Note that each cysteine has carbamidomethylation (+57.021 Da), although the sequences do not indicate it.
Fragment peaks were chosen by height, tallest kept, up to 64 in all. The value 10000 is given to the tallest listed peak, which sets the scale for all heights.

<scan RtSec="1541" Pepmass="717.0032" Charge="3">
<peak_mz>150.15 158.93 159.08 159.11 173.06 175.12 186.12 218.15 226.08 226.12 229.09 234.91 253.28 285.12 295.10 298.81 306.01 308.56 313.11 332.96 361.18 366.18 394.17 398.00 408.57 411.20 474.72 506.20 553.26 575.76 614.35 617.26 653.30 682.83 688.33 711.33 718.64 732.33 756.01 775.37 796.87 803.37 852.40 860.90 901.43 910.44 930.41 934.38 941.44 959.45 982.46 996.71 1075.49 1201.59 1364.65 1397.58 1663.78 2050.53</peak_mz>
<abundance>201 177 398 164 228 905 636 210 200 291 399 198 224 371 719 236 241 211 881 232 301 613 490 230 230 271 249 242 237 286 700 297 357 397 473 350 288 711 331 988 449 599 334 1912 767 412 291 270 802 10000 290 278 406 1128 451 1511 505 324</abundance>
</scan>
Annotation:
175.12  y1
186.12  internal GK
226.08  b3-NH3
229.09  internal NN
313.11  b4-NH3
361.18  y3
411.20  b5-H2O
653.30  b8-H2O
682.83  y14(2+)
688.33  y7
711.33  parent-NH3(3+)
775.37  y8
796.87  y16(2+)
852.40  y18-NH3(2+)
860.90  y18(2+)
901.43  y19-H2O(2+)
910.44  y19(2+)
930.41  b10-H2O
941.44  y10-H2O
959.45  y10
982.46  y21(2+)
1201.59  y13
1364.65  y14
1663.78  y17
Candidate: QGGSVGANNYGGKPSSGAQAGER (0.99)
PTMs: none; Elemental formula: C86H137N31O34; Precursor mass error: -3.1 ppm; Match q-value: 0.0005; Stretches of unproven order: Q1-G2, G3-S4, G11-K13, P14-S15, G17-A20, G21-E22

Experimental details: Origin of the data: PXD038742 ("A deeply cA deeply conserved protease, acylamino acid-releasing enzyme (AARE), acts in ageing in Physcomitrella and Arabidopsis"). Protease: trypsin. The mass spectrometer was Q Exactive.